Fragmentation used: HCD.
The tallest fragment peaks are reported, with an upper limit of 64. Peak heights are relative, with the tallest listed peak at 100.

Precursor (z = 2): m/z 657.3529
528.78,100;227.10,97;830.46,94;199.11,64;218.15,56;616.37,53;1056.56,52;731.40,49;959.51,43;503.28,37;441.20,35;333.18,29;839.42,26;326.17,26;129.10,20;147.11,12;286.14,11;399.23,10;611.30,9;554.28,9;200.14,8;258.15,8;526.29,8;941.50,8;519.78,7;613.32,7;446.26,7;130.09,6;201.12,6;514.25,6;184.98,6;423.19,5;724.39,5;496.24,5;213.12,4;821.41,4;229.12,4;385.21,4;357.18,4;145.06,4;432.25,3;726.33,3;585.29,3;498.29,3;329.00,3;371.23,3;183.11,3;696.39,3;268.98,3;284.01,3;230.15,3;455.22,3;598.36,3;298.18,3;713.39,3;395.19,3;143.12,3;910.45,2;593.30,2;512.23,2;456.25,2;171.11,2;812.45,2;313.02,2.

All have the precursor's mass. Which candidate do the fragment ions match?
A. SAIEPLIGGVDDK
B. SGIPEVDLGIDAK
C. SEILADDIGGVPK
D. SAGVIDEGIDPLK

B, which is SGIPEVDLGIDAK. b and y ions with a match: 1 for A, 13 for B, 1 for C and 1 for D.

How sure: very high
Fragment annotation:
147.11  y1
218.15  y2
333.18  y3
446.26  y4
503.28  y5
616.37  y6
731.40  y7
830.46  y8
959.51  y9
1056.56  y10
528.78  y10^2
145.06  b2
258.15  b3
129.10  y1-H2O
130.09  y1-NH3
200.14  y2-H2O
201.12  y2-NH3
598.36  y6-H2O
713.39  y7-H2O
812.45  y8-H2O
941.50  y9-H2O
519.78  y10-H2O^2
230.15  a3
143.12  int(GI-CO)
171.11  int(GI)
199.11  int(PE-CO)
227.10  int(PE)
229.12  int(EV)
286.14  int(DLG)
326.17  int(PEV)
357.18  int(GIDA)
385.21  int(VDLG)
399.23  int(DLGI)
441.20  int(PEVD)
554.28  int(PEVDL)
611.30  int(PEVDLG)